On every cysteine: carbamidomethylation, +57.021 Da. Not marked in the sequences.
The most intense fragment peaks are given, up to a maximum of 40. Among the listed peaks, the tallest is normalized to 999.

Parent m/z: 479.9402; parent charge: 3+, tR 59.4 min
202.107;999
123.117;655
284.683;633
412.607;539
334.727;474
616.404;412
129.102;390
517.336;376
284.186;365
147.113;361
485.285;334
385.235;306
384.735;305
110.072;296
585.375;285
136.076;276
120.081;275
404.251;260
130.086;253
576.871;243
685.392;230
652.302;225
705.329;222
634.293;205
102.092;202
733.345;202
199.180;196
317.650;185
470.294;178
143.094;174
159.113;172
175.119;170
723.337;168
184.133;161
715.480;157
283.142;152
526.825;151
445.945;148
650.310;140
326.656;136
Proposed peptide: (ac)-LSHANSAVVLSAVK
How sure: tentative
Measured neutral mass: 1436.799 Da
Annotation: imm. H (110.07) | y1-H2O (129.10) | y1-NH3 (130.09) | y1 (147.11) | y3^2 (159.11) | b5^2 (283.14) | b6-H2O^2 (317.65) | b6^2 (326.66) | y4 (404.25) | y10-H2O^2 (485.29) | y5 (517.34) | y6 (616.40) | b6-H2O (634.29) | b6 (652.30) | b7-H2O (705.33) | y7 (715.48) | b7 (723.34)

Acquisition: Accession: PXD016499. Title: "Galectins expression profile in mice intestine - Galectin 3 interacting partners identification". Organism: Mus musculus. Sample conditions: strain: C57BL/6; material: jejunum enterocytes. Proteolysis: trypsin. Peptide fragmentation: HCD.